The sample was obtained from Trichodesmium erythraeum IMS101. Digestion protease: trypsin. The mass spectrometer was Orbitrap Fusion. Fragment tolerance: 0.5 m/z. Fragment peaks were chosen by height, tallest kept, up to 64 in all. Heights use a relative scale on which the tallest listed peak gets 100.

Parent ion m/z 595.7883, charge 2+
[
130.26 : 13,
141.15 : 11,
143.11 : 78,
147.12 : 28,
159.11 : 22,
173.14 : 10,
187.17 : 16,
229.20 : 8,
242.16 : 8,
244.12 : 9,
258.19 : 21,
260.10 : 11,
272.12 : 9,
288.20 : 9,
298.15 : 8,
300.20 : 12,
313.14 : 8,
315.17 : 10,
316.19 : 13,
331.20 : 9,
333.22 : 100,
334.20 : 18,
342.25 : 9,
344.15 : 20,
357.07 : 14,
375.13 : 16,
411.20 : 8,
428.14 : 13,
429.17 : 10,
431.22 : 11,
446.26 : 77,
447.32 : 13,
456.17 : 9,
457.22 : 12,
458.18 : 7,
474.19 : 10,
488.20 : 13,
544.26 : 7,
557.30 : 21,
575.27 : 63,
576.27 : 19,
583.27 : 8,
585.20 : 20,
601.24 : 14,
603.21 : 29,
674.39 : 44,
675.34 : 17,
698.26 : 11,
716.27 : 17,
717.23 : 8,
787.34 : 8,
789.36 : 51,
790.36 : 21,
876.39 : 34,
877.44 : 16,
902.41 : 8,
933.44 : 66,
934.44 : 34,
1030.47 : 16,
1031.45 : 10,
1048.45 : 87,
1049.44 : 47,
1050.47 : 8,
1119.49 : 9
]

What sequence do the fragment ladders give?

The precursor ion at m/z 595.7883 carries charge 2+, so its neutral mass is 1189.562 Da.

For the y series, read from the C-terminus and start from water plus a proton (19.018):
y1 147.12: +128.10 = K/Q
y2 333.22: +186.10 = W
y3 446.26: +113.04 = L/I
y4 575.27: +129.01 = E
y5 674.39: +99.12 = V
y6 789.36: +114.97 = D
y7 876.39: +87.03 = S
y8 933.44: +57.05 = G
y9 1048.45: +115.01 = D
y10 1119.49: +71.04 = A
From the last y ion to the whole peptide (MH+): 71.08 = A

b ladder from the N-terminus, baseline proton = 1.007:
b2 143.11: +142.10 = perhaps A + A
b3 258.19: +115.08 = D

The matching peptide is AADGSDVELWK; 1189.562 Da is its calculated mass. The steps do not tell L from I or K from Q, so the letters chosen there are not shown by the ladders.

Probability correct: 99%
Fragment ions:
b2+	143.11
y1+	147.12
imm W	159.11
b3+	258.19
b4-NH3+	298.15
b4+ or y2-H2O+	315.17
y2-NH3+	316.19
y2+	333.22
y3+	446.26
y3+ 13C	447.32
y4-H2O+	557.30
y4+	575.27
y4+ 13C	576.27
y5+	674.39
y5+ 13C	675.34
y6+	789.36
y6+ 13C	790.36
y7+	876.39
y7+ 13C	877.44
y8+	933.44
y8+ 13C	934.44
y9-H2O+	1030.47
y9+	1048.45
y9+ 13C	1049.44
y10+	1119.49